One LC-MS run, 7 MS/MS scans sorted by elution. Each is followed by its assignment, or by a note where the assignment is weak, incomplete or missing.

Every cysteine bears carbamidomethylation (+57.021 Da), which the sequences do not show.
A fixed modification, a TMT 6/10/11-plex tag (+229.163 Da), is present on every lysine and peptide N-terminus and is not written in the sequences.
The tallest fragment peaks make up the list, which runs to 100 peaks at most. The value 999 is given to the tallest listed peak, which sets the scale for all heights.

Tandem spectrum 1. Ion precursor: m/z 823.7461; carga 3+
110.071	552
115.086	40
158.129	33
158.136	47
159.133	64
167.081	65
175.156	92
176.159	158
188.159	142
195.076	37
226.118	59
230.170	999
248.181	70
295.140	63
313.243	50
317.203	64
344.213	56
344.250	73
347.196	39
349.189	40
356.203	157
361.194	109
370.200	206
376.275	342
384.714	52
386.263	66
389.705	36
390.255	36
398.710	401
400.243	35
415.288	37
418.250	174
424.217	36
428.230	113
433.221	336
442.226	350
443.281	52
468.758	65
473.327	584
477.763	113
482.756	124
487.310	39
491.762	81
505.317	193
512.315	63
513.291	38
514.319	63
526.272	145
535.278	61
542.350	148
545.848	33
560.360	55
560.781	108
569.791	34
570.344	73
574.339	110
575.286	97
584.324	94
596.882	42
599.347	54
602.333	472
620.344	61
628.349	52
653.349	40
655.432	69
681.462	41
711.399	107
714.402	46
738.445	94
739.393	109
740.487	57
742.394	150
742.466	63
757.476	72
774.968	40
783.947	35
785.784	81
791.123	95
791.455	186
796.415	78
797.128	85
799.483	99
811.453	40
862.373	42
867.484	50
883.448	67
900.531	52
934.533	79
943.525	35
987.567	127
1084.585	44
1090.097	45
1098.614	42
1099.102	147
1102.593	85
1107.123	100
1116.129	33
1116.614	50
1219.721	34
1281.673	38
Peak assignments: y1 +K = 376.275 | y2 +P = 473.327 | b1 +S = 317.203 | b2 +T = 418.250 | b4 +PS = 602.333 | b5 +H = 739.393 | b5++ = 370.200 | b6 +G = 796.415 | b6++ = 398.710 | b7 +S = 883.448 | b7++ = 442.226 | b8++ +V = 491.762 | b9++ +S = 535.278 | y3-H3PO4 = 542.350 | y4-H3PO4 = 655.432 | y5-H3PO4 = 742.466 | y6-H3PO4 = 799.483 | y7-H3PO4 = 900.531 | y8-H3PO4 = 987.567 | b2-H2O = 400.243 | b4-H2O = 584.324 | b5-H2O++ = 361.194 | b6-H2O++ = 389.705 | b7-H2O++ = 433.221 | b8-H2O++ = 482.756 | b9-H2O++ = 526.272 | b10-H2O++ = 569.791 | a2 = 390.255 | a3 = 487.310 | a4 = 574.339 | a5 = 711.399 | imm H = 110.071 | intact tag = 230.170
Candidate: STPSHGSVSSLNSTGSLS[Phospho]PK selected as M+1 70% or STPSHGSVSSLNSTGS[Phospho]LSPK selected as M+1 15%
The doubt is over which residue is modified.
Taxon: Homo sapiens

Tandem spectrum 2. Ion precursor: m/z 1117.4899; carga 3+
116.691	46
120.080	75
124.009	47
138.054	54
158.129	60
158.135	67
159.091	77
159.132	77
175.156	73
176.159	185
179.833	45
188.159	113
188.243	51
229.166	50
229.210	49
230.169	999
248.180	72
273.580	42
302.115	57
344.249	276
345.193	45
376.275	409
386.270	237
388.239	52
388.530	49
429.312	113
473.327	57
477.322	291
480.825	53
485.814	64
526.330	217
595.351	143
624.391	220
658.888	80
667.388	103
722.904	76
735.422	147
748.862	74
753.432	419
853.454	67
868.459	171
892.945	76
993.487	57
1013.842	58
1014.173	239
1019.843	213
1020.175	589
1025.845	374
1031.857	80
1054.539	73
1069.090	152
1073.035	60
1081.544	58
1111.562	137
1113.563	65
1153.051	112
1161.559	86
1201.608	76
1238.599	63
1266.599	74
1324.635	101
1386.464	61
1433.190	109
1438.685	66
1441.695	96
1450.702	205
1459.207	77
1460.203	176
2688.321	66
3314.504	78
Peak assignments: y1 +K = 376.275 | y2 +T = 477.322 | y3 +F = 624.391 | y4 +E = 753.432 | y5 +D = 868.459 | y6 +W = 1054.539 | y7 +G = 1111.562 | b1 +R = 386.270 | y4-H2O = 735.422 | y10-H3PO4 = 1324.635 | b3-H3PO4 = 526.330 | b5-H3PO4++ = 485.814 | a2 = 429.312 | imm F = 120.080 | imm W = 159.091 | intact tag = 230.169
Candidate: RAS[Phospho]SKGGGGY[Phospho]TCQSGS[Phospho]GWDEFTK 30% or RAS[Phospho]SKGGGGY[Phospho]TCQS[Phospho]GSGWDEFTK 20% or RASS[Phospho]KGGGGY[Phospho]TCQSGS[Phospho]GWDEFTK 10% or RAS[Phospho]SKGGGGYT[Phospho]CQSGS[Phospho]GWDEFTK 10%
The doubt is over which residue is modified.

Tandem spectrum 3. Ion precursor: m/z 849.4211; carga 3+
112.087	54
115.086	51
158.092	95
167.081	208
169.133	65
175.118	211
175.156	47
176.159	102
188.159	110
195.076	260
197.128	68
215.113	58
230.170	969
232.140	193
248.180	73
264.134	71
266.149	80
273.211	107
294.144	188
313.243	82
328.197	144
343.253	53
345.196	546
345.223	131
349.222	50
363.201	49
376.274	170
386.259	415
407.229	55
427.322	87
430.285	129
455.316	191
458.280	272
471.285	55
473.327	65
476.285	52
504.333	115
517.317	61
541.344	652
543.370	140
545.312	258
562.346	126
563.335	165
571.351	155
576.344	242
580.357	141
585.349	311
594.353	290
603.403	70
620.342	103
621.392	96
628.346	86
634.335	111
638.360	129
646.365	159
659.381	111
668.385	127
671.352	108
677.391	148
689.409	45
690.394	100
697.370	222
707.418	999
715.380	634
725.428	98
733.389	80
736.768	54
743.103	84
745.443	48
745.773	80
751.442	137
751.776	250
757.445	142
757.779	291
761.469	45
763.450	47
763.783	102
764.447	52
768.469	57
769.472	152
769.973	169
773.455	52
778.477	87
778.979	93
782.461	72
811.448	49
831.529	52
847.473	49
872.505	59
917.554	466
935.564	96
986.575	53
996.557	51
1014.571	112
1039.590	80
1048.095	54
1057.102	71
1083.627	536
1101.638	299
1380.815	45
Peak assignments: no ion series assigned
Candidate: unassigned

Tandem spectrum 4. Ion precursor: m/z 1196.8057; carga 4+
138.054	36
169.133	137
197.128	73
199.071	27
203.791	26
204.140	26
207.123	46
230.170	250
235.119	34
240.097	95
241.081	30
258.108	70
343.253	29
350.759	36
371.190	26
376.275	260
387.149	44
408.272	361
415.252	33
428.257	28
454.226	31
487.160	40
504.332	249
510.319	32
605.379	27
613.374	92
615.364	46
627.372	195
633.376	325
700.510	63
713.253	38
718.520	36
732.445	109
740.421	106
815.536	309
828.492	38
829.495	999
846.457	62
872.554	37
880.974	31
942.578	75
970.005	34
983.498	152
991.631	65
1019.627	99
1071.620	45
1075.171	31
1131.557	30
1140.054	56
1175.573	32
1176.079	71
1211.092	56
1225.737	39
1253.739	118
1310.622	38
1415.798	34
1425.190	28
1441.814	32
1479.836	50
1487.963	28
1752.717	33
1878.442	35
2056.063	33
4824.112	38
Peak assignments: y1 +K = 376.275 | y2 +Q = 504.332 | y3 +E = 633.376 | y4 +V = 732.445 | y5 +P = 829.495 | y5++ = 415.252 | y6 +I = 942.578 | y7 +E = 1071.620 | y10 +IEQ = 1441.814 | b1 +L = 343.253 | b2 +K = 700.510 | b2++ = 350.759 | b3 +N[Deamidated] = 815.536 | b3++ = 408.272 | b4 +G = 872.554 | b5 +F = 1019.627 | b5++ = 510.319 | b7 +PH = 1253.739 | b7++ = 627.372 | b9 +PE = 1479.836 | b9++ = 740.421 | b11++ +PD = 846.457 | b13++ +CN = 983.498 | y3-H2O = 615.364 | a5 = 991.631 | a7 = 1225.737 | internal-PV-CO = 169.133 | internal-PV = 197.128 | internal-PH-CO = 207.123 | internal-PH = 235.119 | internal-EQ-H2O = 240.097 | internal-EQ = 258.108 | internal-IEQ = 371.190 | internal-EQE = 387.149 | internal-PVEQ = 454.226 | internal-PDCN = 487.160 | internal-PEPDCN = 713.253 | intact tag = 230.170
Candidate: LKN[Deamidated]GFPHPEPDCNPS[Phospho]EAAS[Phospho]EESNSEIEQEIPVEQK 90%
Calculated monoisotopic mass: 4783.1858 Da | Taxon: Homo sapiens

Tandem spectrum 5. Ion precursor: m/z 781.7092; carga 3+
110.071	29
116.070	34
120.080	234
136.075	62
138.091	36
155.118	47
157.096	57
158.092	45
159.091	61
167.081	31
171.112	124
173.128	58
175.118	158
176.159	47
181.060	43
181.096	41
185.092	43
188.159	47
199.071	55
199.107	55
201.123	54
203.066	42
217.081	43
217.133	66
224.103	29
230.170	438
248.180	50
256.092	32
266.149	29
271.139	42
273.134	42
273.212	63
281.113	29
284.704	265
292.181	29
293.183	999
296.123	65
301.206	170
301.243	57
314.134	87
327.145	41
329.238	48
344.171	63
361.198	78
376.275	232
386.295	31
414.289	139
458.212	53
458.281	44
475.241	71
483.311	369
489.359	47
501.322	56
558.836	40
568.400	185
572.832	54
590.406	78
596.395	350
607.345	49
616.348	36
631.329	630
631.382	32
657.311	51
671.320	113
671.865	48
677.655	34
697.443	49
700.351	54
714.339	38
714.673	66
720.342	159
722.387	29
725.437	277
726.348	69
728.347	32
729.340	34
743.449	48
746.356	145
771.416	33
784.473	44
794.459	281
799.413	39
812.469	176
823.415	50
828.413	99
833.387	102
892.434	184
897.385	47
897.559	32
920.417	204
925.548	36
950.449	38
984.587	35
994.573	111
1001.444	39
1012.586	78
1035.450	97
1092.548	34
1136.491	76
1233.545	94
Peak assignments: y1 +R = 175.118 | y2 +W = 361.198 | y3 +N = 475.241 | y5 +GV = 631.329 | y6 +N[Deamidated] = 746.356 | y7 +S = 833.387 | y8 +S = 920.417 | y9 +D = 1035.450 | y10 +T = 1136.491 | y11 +P = 1233.545 | b1 +A = 301.206 | b2 +L = 414.289 | b3 +S = 501.322 | b5 +IE = 743.449 | y1-NH3 = 158.092 | y2-NH3 = 344.171 | y3-NH3 = 458.212 | b3-H2O = 483.311 | b4-H2O = 596.395 | b5-H2O = 725.437 | b6-H3PO4 = 812.469 | b6-H2O = 892.434 | b7-H3PO4 = 925.548 | b8-H3PO4 = 1012.586 | b8-H2O = 1092.548 | a1 = 273.212 | a2 = 386.295 | internal-GVN = 271.139 | internal-PTD-H2O = 296.123 | internal-PTD = 314.134 | imm W = 159.091 | intact tag = 230.170
Candidate: ALSIES[Phospho]LSPTDSSN[Deamidated]GVNWR 90%
Calculated monoisotopic mass: 2342.0994 Da | Taxon: Homo sapiens

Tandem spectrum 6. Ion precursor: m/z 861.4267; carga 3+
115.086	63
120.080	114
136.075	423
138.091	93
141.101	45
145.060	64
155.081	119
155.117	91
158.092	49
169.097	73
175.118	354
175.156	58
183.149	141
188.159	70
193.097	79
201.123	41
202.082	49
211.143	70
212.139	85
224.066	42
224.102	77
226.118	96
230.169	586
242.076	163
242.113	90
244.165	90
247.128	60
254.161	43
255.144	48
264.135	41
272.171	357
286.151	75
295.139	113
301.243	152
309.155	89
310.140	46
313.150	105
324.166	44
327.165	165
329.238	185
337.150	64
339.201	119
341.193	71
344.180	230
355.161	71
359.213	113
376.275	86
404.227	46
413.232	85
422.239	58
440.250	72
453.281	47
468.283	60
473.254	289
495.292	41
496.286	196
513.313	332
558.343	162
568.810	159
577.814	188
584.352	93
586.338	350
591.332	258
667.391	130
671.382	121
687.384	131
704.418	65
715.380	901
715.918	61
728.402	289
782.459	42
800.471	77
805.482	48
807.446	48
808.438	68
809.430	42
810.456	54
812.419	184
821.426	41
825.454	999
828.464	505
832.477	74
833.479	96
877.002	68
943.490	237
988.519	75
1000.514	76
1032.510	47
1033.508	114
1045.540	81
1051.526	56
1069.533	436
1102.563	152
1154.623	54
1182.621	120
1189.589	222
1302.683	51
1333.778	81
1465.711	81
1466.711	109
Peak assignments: y1 +R = 175.118 | y4 +PLQ = 513.313 | y5 +A = 584.352 | y6 +S = 671.382 | y7 +G = 728.402 | y8 +P = 825.454 | y8++ = 413.232 | y9 +Y = 988.519 | y10 +G = 1045.540 | y11 +G = 1102.563 | y12 +S = 1189.589 | y13 +L = 1302.683 | b1 +E = 359.213 | b2 +N = 473.254 | b3 +L = 586.338 | b4 +E = 715.380 | b5 +L = 828.464 | b6 +N[Deamidated] = 943.490 | b7 +G = 1000.514 | y1-NH3 = 158.092 | y2-NH3 = 286.151 | y4-NH3 = 496.286 | y8-H2O = 807.446 | y8-H2O++ = 404.227 | b5-H2O = 810.456 | b8-H3PO4 = 1069.533 | b9-H3PO4 = 1182.621 | a3 = 558.343 | a4 = 687.384 | a5 = 800.471 | internal-AP-CO = 141.101 | internal-SG = 145.060 | internal-PG = 155.081 | internal-AP = 169.097 | internal-PL-CO = 183.149 | internal-LS = 201.123 | internal-SGG = 202.082 | internal-PL = 211.143 | internal-PGS-H2O = 224.102 | internal-PGS = 242.113 | internal-PGSA = 313.150 | internal-PLQ = 339.201 | imm Y = 136.075 | intact tag = 230.169
Candidate: ENLELN[Deamidated]GS[Phospho]ILSGGYPGSAPLQR 90%
Calculated monoisotopic mass: 2581.2628 Da | Taxon: Homo sapiens

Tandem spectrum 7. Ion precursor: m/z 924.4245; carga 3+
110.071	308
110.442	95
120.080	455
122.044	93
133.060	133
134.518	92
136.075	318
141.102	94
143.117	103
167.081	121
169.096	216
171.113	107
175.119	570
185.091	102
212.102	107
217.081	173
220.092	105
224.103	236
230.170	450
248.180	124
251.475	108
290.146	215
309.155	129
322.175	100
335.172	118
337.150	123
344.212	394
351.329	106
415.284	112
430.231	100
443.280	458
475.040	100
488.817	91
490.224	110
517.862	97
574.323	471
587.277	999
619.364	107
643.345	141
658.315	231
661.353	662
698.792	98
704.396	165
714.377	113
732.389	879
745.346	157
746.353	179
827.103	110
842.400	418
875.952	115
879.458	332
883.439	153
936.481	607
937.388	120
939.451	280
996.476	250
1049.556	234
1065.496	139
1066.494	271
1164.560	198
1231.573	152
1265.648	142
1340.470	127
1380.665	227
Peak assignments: y1 +R = 175.119 | y2 +D = 290.146 | y4 +AE = 490.224 | y5 +P = 587.277 | y6 +A = 658.315 | y7 +S = 745.346 | y8 +P = 842.400 | y9 +P = 939.451 | y10 +G = 996.476 | b1 +N = 344.212 | b2 +V = 443.280 | b3 +M = 574.323 | b4 +S = 661.353 | b5 +A = 732.389 | b6 +F = 879.458 | b7 +G = 936.481 | b8 +L = 1049.556 | b10 +TD = 1265.648 | b11 +D = 1380.665 | y11-H3PO4 = 1065.496 | y12-H3PO4 = 1164.560 | b4-H2O = 643.345 | b5-H2O = 714.377 | a2 = 415.284 | a5 = 704.396 | internal-AP-CO = 141.102 | internal-GL-CO = 143.117 | internal-PS-H2O = 167.081 | internal-AP = 169.096 | internal-GL = 171.113 | internal-PS = 185.091 | internal-TD = 217.081 | imm F = 120.080 | intact tag = 230.170 | y7 M+1 = 746.353 | y11-H3PO4 M+1 = 1066.494
Candidate: NVMSAFGLTDDQVS[Phospho]GPPSAPAEDR selected as M+1 98%
Calculated monoisotopic mass: 2769.2520 Da | Taxon: Homo sapiens

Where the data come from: The sample under study is from Homo sapiens. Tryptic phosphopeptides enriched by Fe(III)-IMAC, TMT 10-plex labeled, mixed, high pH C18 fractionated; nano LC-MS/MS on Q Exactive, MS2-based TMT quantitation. Sample conditions: material: biliary tract cancer cells; strain: KKU-213; time: 30 min; extract: Fe(III)-IMAC phosphopeptide enrichment. Proteins were digested with trypsin. MS used: Q Exactive.